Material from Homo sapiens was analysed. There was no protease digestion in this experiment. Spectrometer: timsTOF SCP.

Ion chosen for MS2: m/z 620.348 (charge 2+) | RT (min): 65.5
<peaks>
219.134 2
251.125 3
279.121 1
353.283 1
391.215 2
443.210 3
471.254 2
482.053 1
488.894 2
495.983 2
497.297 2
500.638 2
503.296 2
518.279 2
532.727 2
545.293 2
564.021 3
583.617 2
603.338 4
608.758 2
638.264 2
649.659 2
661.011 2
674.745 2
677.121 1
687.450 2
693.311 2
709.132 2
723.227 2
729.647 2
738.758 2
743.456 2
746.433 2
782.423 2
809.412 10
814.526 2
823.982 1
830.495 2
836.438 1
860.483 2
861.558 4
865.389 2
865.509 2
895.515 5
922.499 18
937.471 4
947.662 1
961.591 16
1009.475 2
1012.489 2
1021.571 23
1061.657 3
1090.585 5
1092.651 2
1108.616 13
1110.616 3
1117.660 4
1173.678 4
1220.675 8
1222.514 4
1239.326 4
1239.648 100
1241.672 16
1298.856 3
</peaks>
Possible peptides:
* FMFQRVLVSL [99%]
Formula: C59H94N14O13S
Intensity explained: 30%
Bond coverage: 7 of 9
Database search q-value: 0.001
Protein: Annexin A4 (ANXA4, P09525)
Residues: 146-155
Neutral mass: 1238.681 Da
Order not shown by the fragments: Q4-V6
Annotation: 219.134 = y2 | 814.526 = y7 | 961.591 = y8 | 1092.651 = y9 | 279.121 = b2 | 809.412 = b6 | 922.499 = b7 | 1021.571 = b8 | 1108.616 = b9 | 693.311 = b5-NH3 | 1090.585 = b9-H2O | 251.125 = a2